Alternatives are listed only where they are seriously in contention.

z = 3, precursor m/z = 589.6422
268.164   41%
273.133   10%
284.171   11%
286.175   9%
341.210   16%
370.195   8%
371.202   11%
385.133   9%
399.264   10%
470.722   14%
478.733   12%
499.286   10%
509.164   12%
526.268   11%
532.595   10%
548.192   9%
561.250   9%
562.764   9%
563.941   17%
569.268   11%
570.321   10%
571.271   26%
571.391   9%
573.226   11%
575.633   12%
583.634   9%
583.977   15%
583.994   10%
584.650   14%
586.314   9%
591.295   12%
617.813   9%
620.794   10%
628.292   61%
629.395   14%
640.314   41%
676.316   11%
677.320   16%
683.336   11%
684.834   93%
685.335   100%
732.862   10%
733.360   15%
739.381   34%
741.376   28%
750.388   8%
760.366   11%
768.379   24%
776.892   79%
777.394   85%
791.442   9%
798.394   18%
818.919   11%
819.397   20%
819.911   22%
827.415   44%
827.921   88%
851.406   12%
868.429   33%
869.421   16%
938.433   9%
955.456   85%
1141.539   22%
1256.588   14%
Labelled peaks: 284.171 [y2]; 526.268 [y4]; 640.314 [y5]; 739.381 [y6]; 370.195 [y6(2+)]; 868.429 [y7]; 955.456 [y8]; 1141.539 [y9]; 571.271 [y9(2+)]; 628.292 [y10(2+)]; 684.834 [y11(2+)]; 741.376 [y12(2+)]; 776.892 [y13(2+)]; 827.415 [y14(2+)]; 286.175 [b3]; 938.433 [y8-NH3]; 676.316 [y11-NH3(2+)]; 732.862 [y12-NH3(2+)]; 768.379 [y13-NH3(2+)]; 268.164 [b3-H2O]; 583.634 [precursor-H2O(3+)]; 685.335 [y11(2+) 13C]; 733.360 [y12-NH3(2+) 13C]; 777.394 [y13(2+) 13C]; 827.921 [y14(2+) 13C]
ID: ITAIINWSEVNNQHK - 0.99
PTMs: none
Calculated mass: 1765.9111 Da
Intensity explained: 68%
Precursor neutral mass: 1765.905 Da
Residues the ladder does not order: N12-Q13, H14-K15

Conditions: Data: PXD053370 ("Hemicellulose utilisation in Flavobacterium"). The biological material was derived from Flavobacterium sp. F52. Recorded for this sample: material: whole cells; medium: minimal A medium with glucose. Enzyme: trypsin. Recorded on Orbitrap Fusion.